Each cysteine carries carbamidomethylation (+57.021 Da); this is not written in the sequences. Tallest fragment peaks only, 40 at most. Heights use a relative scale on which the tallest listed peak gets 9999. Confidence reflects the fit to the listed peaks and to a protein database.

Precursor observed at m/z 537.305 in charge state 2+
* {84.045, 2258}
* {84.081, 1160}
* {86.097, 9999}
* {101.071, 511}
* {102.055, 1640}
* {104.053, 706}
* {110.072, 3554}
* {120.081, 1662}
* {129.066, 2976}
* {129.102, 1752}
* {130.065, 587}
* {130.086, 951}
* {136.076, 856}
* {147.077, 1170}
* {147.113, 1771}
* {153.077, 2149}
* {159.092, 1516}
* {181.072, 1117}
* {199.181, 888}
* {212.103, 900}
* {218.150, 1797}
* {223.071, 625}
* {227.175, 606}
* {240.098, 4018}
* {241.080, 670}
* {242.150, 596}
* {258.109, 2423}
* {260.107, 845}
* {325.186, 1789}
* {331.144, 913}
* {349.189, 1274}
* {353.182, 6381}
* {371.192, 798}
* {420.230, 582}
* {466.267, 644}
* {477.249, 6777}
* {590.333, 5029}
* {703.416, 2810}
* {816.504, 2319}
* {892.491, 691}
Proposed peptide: EQLLIGAMAK (99%)
Modified residues: none
Chemical formula: C47H84N12O14S
Calculated mass: 1072.5951 Da
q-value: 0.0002
Protein: T-complex protein 1 subunit eta (NEMVEDRAFT_v1g238513, A7RIF0)
Residues: 430-439
Organism: Nematostella vectensis
Precursor neutral mass: 1072.595 Da
Ion assignments: {"147.113": "y1", "218.150": "y2", "349.189": "y3", "420.230": "y4", "477.249": "y5", "590.333": "y6", "703.416": "y7", "816.504": "y8", "258.109": "b2", "371.192": "b3", "129.102": "y1-18", "130.086": "y1-17", "240.098": "b2-18", "241.080": "b2-17", "353.182": "b3-18", "466.267": "b4-18", "102.055": "a1", "129.066": "int GA", "199.181": "int LL-28", "227.175": "int LL", "242.150": "int QL", "260.107": "int GAM", "331.144": "int GAMA", "84.045": "immonium E-18", "84.081": "immonium K-17", "86.097": "immonium L/I", "101.071": "immonium Q", "104.053": "immonium M"}

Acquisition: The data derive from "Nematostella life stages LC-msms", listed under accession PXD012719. The analysed material came from Nematostella vectensis. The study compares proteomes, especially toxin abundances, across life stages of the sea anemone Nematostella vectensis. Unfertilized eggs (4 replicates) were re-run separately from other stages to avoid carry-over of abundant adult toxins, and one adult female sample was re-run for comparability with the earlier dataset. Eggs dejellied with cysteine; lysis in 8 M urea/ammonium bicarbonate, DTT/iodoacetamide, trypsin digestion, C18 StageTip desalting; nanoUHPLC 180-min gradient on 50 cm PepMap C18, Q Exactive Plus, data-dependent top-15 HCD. Digestion: trypsin. Where isotope peaks gave a fragment's charge, it was converted to its singly charged m/z.